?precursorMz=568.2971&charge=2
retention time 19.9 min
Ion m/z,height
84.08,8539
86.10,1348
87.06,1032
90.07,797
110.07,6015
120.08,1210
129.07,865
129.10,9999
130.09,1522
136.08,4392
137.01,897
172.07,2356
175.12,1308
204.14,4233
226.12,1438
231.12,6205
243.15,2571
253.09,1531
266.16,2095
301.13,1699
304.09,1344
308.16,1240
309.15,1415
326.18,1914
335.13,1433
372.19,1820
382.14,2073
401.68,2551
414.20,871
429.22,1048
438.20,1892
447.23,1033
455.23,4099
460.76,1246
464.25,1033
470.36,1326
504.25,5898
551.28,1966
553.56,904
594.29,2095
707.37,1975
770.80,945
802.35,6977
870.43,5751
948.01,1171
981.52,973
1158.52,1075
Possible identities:
  KHYIFQDGK (prob. 99%)
Modifications: none
Molecular formula: C53H78N14O14
Theoretical neutral mass: 1134.5822 Da
Precursor error: -2.2 ppm
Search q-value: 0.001
Precursor neutral mass: 1134.580 Da
Peaks accounted for: 84.08 imm. K-NH3, 86.10 imm. L/I, 110.07 imm. H, 120.08 imm. F, 129.10 y1-H2O+, 130.09 y1-NH3+, 136.08 imm. Y, 204.14 y2+, 266.16 b2+, 429.22 b3+, 447.23 y4+, 504.25 y8++, 594.29 y5+, 707.37 y6+, 870.43 y7+

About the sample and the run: Sample: Maribacter sp. MAR_2009_72. The protein sample was treated with trypsin for digestion. Acquired on Q Exactive HF with HCD.